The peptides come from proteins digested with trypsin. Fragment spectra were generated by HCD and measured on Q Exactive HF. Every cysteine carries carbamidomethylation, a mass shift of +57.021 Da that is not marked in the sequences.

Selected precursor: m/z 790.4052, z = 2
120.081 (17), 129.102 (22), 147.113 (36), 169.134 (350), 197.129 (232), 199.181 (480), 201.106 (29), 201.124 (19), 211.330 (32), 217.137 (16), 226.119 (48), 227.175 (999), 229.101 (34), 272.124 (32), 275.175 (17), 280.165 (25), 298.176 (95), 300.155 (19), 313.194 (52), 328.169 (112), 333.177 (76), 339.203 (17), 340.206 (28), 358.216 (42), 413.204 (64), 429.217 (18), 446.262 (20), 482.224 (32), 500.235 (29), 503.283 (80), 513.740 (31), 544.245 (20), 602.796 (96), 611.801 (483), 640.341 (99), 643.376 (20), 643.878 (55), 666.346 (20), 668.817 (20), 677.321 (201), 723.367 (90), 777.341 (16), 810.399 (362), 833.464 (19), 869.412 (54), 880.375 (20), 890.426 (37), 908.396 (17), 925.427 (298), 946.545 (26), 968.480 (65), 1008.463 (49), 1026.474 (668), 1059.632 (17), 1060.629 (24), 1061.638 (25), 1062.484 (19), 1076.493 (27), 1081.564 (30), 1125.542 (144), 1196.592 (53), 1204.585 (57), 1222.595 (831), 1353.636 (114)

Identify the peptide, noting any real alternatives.
1) ILMPVTN(+0.98)SGYGIGEK (99%)

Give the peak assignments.
129.102: y1-H2O
147.113: y1
169.134: int. PV-CO
197.129: int. PV
199.181: a2
201.106: int. MP-CO
201.124: int. VT
227.175: b2
229.101: int. MP
280.165: int. PVT-H2O
298.176: int. PVT
300.155: int. IGE
328.169: int. MPV
333.177: y3
340.206: b3-H2O
358.216: b3
413.204: int. PVTN(+0.98)
429.217: int. MPVT
446.262: y4
500.235: int. PVTN(+0.98)S
503.283: y5
513.740: y10^2
602.796: y12-H2O^2
611.801: y12^2
666.346: y6
677.321: y13^2
723.367: y7
810.399: y8
908.396: y9-NH3
925.427: y9
1008.463: y10-H2O
1026.474: y10
1125.542: y11
1204.585: y12-H2O
1222.595: y12
1353.636: y13

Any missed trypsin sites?
None present.

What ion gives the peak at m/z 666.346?
The signal at m/z 666.346 is annotated y6: the last 6 residues (YGIGEK), charge 1+.